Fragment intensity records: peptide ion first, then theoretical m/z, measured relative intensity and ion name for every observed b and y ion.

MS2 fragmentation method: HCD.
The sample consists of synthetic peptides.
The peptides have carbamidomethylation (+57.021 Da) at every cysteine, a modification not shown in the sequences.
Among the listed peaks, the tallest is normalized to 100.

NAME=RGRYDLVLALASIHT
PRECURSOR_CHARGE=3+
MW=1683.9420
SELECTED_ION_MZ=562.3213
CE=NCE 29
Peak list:
257.1244 -- 41 "y2"
324.6642 -- 52 "b5++"
381.2063 -- 3 "b6++"
430.7405 -- 3 "b7++"
487.2825 -- 3 "b8++"
522.8011 -- 10 "b9++"
579.3431 -- 17 "b10++"
614.8617 -- 24 "b11++"
658.3777 -- 100 "b12++"
714.9197 -- 72 "b13++"
1037.6354 -- 3 "y10"

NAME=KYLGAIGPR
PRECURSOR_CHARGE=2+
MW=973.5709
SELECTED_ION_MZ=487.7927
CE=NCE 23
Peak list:
292.1656 -- 21 "b2"
329.1932 -- 8 "y3"
405.2496 -- 11 "b3"
423.7452 -- 4 "y8++"
442.2773 -- 7 "y4"
462.2711 -- 2 "b4"
513.3143 -- 5 "y5"
533.3082 -- 5 "b5"
570.3358 -- 42 "y6"
646.3923 -- 7 "b6"
683.4199 -- 88 "y7"
703.4138 -- 1 "b7"
846.4832 -- 100 "y8"

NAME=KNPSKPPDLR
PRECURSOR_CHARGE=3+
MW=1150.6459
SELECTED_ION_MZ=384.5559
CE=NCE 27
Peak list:
175.1190 -- 5 "y1"
243.1452 -- 9 "b2"
250.6450 -- 4 "y4++"
288.2030 -- 77 "y2"
299.1714 -- 67 "y5++"
326.6925 -- 7 "b6++"
363.2189 -- 7 "y6++"
403.2299 -- 7 "y3"
406.7349 -- 3 "y7++"
427.2299 -- 10 "b4"
432.7323 -- 3 "b8++"
455.2613 -- 45 "y8++"
500.2827 -- 53 "y4"
512.2827 -- 14 "y9++"
555.3250 -- 10 "b5"
597.3355 -- 100 "y5"
725.4304 -- 7 "y6"
812.4625 -- 9 "y7"